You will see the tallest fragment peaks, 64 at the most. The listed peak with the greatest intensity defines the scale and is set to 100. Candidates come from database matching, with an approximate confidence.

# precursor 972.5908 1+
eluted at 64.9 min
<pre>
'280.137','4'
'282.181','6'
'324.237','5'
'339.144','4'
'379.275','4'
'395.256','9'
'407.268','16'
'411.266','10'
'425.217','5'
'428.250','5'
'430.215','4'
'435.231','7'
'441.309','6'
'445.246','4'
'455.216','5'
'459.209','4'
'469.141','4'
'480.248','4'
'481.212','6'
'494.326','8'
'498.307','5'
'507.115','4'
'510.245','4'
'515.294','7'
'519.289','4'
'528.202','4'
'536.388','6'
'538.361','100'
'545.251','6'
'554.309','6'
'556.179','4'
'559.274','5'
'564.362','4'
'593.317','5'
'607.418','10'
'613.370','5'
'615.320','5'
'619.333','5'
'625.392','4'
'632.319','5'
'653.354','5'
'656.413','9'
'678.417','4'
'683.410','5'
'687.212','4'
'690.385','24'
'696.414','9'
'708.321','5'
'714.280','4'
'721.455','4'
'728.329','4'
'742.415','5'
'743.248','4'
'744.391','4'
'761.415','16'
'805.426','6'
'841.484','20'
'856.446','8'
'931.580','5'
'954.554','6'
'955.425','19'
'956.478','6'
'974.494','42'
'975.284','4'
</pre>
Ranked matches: {"YLASPPLVI": "98%"}
Modified residues: none
Bonds covered: 5 of 8
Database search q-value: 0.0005
Species: Homo sapiens
Identified fragments:
<pre>
'280.137','4' n/a
'282.181','6' n/a
'324.237','5' n/a
'339.144','4' n/a
'379.275','4' n/a
'395.256','9' n/a
'407.268','16' internal PPLV
'411.266','10' n/a
'425.217','5' n/a
'428.250','5' n/a
'430.215','4' n/a
'435.231','7' b4
'441.309','6' y4
'445.246','4' n/a
'455.216','5' n/a
'459.209','4' n/a
'469.141','4' n/a
'480.248','4' n/a
'481.212','6' n/a
'494.326','8' n/a
'498.307','5' n/a
'507.115','4' n/a
'510.245','4' n/a
'515.294','7' n/a
'519.289','4' n/a
'528.202','4' n/a
'536.388','6' n/a
'538.361','100' y5
'545.251','6' n/a
'554.309','6' n/a
'556.179','4' n/a
'559.274','5' n/a
'564.362','4' n/a
'593.317','5' n/a
'607.418','10' n/a
'613.370','5' n/a
'615.320','5' n/a
'619.333','5' n/a
'625.392','4' y6
'632.319','5' n/a
'653.354','5' n/a
'656.413','9' n/a
'678.417','4' y7-18
'683.410','5' n/a
'687.212','4' n/a
'690.385','24' n/a
'696.414','9' n/a
'708.321','5' n/a
'714.280','4' n/a
'721.455','4' n/a
'728.329','4' n/a
'742.415','5' b7
'743.248','4' n/a
'744.391','4' n/a
'761.415','16' n/a
'805.426','6' n/a
'841.484','20' b8
'856.446','8' n/a
'931.580','5' n/a
'954.554','6' n/a
'955.425','19' n/a
'956.478','6' n/a
'974.494','42' n/a
'975.284','4' n/a
</pre>

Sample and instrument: Sample origin: Homo sapiens. Sample details: material: pancreatic islets; clinical group: non-diabetic donor; treatment: none (untreated); extract: HLA class I-bound peptides (W6/32 immunoprecipitation). No protease digestion was performed before the peptides were measured. Spectra were acquired on timsTOF SCP.